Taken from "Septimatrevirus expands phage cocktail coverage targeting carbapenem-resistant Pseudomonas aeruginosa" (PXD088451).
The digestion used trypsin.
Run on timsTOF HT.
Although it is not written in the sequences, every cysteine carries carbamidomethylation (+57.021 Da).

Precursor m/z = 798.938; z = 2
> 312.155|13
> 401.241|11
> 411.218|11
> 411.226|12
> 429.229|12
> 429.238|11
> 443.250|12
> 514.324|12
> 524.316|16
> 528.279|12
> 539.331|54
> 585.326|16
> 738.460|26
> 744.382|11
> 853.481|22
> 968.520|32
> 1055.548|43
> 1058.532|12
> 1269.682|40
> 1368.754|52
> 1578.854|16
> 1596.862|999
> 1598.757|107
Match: VEVTISN[+0.9840]DAKPVAPR
ID confidence: 99%
Molecular formula: C69H117N19O24; Theoretical neutral mass: 1595.8519 Da; Share of listed intensity explained: 88%; Cleavages seen: 8 of 14; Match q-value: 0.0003; Neutral mass: 1595.861 Da; Residues whose order the peaks leave open: V1-E2, A9-K10, P11-R15
Interpreted peaks:
* 1596.862 = parent
* 539.331 = y5
* 1368.754 = y13
* 1055.548 = y10
* 1269.682 = y12
* 968.520 = y9
* 738.460 = y7
* 853.481 = y8
* 524.316 = b5-18
* 443.250 = EVTI internal
* 1058.532 = b10
* 411.226 = b4-18
* 528.279 = y10^2
* 744.382 = b7
* 401.241 = a4
* 429.238 = b4